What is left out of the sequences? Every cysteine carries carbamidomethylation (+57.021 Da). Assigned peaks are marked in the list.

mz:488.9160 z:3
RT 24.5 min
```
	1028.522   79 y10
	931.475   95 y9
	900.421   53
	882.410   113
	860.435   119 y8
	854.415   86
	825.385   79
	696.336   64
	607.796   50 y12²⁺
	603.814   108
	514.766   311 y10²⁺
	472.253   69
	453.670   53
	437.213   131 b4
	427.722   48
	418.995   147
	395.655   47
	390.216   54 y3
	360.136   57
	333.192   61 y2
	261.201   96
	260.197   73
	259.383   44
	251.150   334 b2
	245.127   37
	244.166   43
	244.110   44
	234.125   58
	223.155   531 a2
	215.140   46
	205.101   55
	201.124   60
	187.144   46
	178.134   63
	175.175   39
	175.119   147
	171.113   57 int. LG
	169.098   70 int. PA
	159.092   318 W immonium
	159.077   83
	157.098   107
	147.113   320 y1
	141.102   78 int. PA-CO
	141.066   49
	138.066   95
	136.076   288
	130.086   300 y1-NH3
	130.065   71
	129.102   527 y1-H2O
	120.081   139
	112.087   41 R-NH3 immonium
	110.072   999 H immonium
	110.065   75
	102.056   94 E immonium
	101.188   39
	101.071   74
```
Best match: HLGEPAGGRAEGWK
Estimated probability: 0.99
Modifications: none
Theoretical neutral mass: 1463.7270 Da
Share of listed intensity explained: 62%
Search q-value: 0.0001
Observed mass: 1463.726 Da

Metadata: enzyme=trypsin. The instrument in this experiment was Q Exactive; ions were fragmented by HCD.